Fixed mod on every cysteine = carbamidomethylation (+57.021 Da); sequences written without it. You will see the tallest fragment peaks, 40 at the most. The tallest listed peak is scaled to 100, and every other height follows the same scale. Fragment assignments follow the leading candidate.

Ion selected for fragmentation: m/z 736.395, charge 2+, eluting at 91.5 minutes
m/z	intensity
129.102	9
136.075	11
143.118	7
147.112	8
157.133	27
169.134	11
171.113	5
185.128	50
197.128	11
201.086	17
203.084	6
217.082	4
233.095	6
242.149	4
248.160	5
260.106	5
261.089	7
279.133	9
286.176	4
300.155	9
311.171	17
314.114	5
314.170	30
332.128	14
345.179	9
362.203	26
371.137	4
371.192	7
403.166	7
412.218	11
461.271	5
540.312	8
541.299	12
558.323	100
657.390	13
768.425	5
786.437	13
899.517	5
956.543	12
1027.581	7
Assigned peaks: 147.11 = y1, 248.16 = y2, 362.20 = y3, 461.27 = y4, 558.32 = y5, 657.39 = y6, 786.44 = y7, 899.52 = y8, 956.54 = y9, 1027.58 = y10, 185.13 = b2, 314.17 = b3, 129.10 = y1-H2O, 345.18 = y3-NH3, 540.31 = y5-H2O, 541.30 = y5-NH3, 768.43 = y7-H2O, 157.13 = a2, 286.18 = a3, 143.12 = int(GI-CO), 169.13 = int(VP-CO), 171.11 = int(GI), 197.13 = int(VP), 201.09 = int(AE), 203.08 = int(MA), 233.10 = int(EM-CO), 242.15 = int(AGI), 260.11 = int(MAG), 261.09 = int(EM), 300.16 = int(GIE), 311.17 = int(PVN), 314.11 = int(AEM-H2O), 332.13 = int(AEM), 371.19 = int(AGIE), 403.17 = int(AEMA), 412.22 = int(PVNT)
Peptide: IAEMAGIEVPVNTK
Estimated confidence: almost certain
PTMs: none | Formula: C64H110N16O21S | Matched intensity: 95% | Organism: Proteus mirabilis | Measured neutral mass: 1470.775 Da

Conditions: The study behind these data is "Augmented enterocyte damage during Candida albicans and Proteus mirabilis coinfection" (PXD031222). Species in the dataset: Candida albicans and Proteus mirabilis HI4320. The sample: strain: HI4320; medium: KBM cell culture medium; treatment: none (unconditioned medium); time: 5 h. Protein cleavage by trypsin. Note that the instrument was Q Exactive HF.